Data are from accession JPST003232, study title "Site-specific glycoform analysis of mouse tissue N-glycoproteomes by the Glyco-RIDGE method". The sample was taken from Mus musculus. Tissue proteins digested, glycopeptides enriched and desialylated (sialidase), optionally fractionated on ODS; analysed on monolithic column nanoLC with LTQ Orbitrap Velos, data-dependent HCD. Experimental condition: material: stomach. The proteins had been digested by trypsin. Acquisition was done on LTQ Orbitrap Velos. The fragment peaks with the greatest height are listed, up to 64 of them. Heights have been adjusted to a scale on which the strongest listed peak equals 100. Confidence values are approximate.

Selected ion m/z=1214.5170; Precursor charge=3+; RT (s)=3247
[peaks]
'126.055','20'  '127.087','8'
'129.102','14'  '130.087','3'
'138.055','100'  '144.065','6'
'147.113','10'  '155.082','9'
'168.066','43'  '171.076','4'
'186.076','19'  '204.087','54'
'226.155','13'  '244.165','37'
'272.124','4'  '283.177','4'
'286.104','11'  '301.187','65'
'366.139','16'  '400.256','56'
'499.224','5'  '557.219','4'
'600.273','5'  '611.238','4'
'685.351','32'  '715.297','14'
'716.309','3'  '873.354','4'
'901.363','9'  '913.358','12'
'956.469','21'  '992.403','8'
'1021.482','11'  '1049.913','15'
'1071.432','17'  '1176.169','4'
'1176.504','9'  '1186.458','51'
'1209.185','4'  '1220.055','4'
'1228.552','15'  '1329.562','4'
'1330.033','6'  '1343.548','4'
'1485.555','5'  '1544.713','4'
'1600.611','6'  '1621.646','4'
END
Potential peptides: {"DGTP[Oxidation]GRDGEP[Oxidation]GDP[Oxidation]GEDGRP[Oxidation]GDTGPQGFP[Oxidation]GTP[Oxidation]GDVGPK": "35%"}
Precursor neutral mass: 3640.529 Da
Peak identities:
147.11	y1
244.17	y2
301.19	y3
400.26	y4
685.35	y7
956.47	y10
1021.48	y21++
1228.55	y25++
600.27	b6
715.30	b7
901.36	b9
1071.43	b11
1186.46	b12
1600.61	b16
992.40	b20++
1049.91	b21++
1343.55	b27++
1621.65	b33++
129.10	y1-H2O
130.09	y1-NH3
226.16	y2-H2O
283.18	y3-H2O
127.09	int. GP-CO
155.08	int. GP
171.08	int. P[Oxidation]G
272.12	int. GTP[Oxidation]
286.10	int. P[Oxidation]GD
499.22	int. P[Oxidation]GRDG
557.22	int. P[Oxidation]GTP[Oxidation]GD